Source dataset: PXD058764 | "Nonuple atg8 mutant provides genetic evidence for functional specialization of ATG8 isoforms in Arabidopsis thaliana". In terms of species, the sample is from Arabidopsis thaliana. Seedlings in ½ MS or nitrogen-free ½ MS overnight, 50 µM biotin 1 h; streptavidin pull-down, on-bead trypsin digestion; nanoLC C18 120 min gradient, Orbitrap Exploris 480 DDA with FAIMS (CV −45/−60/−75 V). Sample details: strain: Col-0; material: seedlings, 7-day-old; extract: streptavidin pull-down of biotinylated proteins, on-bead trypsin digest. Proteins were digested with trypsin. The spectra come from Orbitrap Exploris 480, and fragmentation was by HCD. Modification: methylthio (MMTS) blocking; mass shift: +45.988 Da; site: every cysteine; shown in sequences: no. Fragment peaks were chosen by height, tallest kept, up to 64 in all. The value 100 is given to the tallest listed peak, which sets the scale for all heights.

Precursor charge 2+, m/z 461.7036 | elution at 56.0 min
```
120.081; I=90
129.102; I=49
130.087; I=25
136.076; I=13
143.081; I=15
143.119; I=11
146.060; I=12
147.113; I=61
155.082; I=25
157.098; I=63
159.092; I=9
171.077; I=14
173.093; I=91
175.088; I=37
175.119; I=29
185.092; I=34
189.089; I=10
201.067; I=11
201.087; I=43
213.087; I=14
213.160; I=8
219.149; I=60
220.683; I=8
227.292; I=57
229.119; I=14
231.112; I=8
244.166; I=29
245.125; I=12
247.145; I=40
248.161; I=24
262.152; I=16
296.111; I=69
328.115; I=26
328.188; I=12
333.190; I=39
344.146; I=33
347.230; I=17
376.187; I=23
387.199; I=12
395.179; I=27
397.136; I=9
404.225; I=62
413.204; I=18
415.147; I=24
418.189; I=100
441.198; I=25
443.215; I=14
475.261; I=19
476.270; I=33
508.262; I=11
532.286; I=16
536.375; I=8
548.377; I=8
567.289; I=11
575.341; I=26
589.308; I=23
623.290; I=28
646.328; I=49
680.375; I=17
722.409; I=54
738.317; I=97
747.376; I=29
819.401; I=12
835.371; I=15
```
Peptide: SPDDIVCK
Confidence: 99%
Elemental formula: C37H63N9O14S2; Precursor mass error: -1.0 ppm; Explained intensity: 38%; Backbone bonds with an ion: 7 of 7; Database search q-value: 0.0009; Observed mass: 921.393 Da; Order taken from the database: none
Annotation:
129.102	y1-H2O
130.087	y1-NH3
147.113	y1
157.098	a2
185.092	b2
296.111	y2
328.115	PDD internal
328.188	DIV internal
344.146	DDI internal
395.179	y3
397.136	b4-H2O
415.147	b4
418.189	y7²⁺
441.198	PDDI internal
443.215	DDIV internal
508.262	y4
623.290	y5
738.317	y6
835.371	y7